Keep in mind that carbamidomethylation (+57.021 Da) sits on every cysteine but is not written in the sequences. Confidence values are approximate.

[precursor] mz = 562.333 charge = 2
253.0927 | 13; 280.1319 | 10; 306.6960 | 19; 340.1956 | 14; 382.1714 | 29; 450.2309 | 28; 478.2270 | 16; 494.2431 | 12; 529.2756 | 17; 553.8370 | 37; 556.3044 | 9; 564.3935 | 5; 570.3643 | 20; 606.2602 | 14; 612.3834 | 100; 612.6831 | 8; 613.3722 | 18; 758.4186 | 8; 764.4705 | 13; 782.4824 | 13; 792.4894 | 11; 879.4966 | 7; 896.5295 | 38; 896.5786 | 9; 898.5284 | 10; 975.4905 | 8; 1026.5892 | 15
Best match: QVNGLPLINR, highly likely, 90%
Modifications: none; Molecular formula: C49H86N16O14; Bonds covered: 3 of 9; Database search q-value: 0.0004; Order not fixed by the main ion series: Q1-V2, G4-L5, P6-R10
Peak assignments: y5^2 (306.6960) | b4-NH3 (382.1714) | y5 (612.3834) | y7 (782.4824) | y8-NH3 (879.4966) | y8 (896.5295)

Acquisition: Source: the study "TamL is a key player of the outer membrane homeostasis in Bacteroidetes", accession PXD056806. The sample was prepared from Flavobacterium johnsoniae. The sample: medium: CYE medium. Digestion protease: trypsin. Mass spectrometer used: timsTOF Pro.